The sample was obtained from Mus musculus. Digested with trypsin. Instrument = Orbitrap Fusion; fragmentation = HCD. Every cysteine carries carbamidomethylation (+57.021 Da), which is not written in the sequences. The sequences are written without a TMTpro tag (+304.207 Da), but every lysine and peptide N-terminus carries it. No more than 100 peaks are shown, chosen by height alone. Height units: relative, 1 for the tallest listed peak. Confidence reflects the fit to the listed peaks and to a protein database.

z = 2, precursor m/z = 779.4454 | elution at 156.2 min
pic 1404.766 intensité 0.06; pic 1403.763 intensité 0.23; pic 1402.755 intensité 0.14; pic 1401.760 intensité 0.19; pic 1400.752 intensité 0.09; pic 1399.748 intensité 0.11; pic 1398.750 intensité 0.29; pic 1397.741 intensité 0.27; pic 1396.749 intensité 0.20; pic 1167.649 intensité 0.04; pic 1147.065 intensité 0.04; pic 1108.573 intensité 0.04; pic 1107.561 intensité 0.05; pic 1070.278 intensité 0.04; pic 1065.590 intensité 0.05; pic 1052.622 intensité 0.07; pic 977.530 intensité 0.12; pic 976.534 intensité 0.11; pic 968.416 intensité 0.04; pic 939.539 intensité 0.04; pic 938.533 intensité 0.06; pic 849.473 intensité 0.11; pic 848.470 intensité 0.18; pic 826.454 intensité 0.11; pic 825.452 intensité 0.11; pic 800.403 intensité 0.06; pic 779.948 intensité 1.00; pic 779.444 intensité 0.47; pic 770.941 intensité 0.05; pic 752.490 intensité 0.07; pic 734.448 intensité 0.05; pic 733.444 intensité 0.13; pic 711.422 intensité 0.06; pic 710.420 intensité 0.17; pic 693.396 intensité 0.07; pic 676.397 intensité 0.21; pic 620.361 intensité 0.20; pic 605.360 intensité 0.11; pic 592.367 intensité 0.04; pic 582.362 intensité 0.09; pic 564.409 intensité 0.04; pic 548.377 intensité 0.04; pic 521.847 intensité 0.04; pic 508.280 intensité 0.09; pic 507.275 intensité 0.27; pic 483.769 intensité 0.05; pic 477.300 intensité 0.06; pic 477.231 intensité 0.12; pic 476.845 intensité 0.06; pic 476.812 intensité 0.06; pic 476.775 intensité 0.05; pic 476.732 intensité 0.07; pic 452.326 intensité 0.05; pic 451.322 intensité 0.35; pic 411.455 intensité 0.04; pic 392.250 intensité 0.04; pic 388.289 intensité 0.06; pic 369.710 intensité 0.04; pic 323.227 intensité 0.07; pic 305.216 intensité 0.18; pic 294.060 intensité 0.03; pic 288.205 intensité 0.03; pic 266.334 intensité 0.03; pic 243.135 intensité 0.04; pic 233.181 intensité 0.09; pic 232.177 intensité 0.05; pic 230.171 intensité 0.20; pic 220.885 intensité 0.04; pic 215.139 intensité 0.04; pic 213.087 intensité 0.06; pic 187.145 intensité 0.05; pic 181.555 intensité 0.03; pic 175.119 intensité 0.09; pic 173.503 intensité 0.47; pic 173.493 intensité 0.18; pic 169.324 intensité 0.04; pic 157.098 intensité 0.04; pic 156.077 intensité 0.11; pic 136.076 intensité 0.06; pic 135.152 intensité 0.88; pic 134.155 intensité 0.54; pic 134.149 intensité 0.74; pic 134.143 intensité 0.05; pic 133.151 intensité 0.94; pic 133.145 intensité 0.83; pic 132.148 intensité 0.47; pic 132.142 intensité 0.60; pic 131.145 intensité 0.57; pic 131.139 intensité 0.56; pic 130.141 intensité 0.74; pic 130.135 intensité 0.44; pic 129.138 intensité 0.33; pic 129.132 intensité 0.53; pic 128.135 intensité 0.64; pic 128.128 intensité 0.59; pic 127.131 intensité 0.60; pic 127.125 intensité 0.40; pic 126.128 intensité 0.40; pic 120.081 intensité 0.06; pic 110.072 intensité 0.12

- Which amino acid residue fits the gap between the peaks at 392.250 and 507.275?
  The spacing of 115.025 matches aspartate (D), whose residue mass is 115.027.

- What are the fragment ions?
  y1+ +K 451.322
y2+ +M 582.362
y3+ +Q 710.420
y4+ +D 825.452
y5+ +I 938.533
b1+ +S 392.250
b2+ +D 507.275
b3+ +L 620.361
b4+ +I 733.444
b5+ +D 848.470
b6+ +Q 976.534
b7+ +M 1107.561
y3-NH3+ 693.396
a3+ 592.367
precursor-NH3++ 770.941
precursor++ 779.444
whole tag 305.216
reporter 126.128
reporter 127.125
reporter 127.131
reporter 128.128
reporter 128.135
reporter 129.132
reporter 129.138
reporter 130.135
reporter 130.141
reporter 131.139
reporter 131.145
reporter 132.142
reporter 132.148
reporter 133.145
reporter 133.151
reporter 134.143
reporter 134.149
reporter 134.155
reporter 135.152
y1+ M+1 452.326
b2+ M+1 508.280
y3+ M+1 711.422
b4+ M+1 734.448
y4+ M+1 826.454
b5+ M+1 849.473
y5+ M+1 939.539
b6+ M+1 977.530
b7+ M+1 1108.573

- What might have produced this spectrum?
  SDLIDQMK, high, 99%

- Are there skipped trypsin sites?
  It has none.

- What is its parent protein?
  Lymphocyte-specific helicase (Hells, Q60848), residues 787 to 794.

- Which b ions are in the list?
  b1, b2, b3, b4, b5, b6 and b7.

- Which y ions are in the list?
  y1, y2, y3, y4 and y5.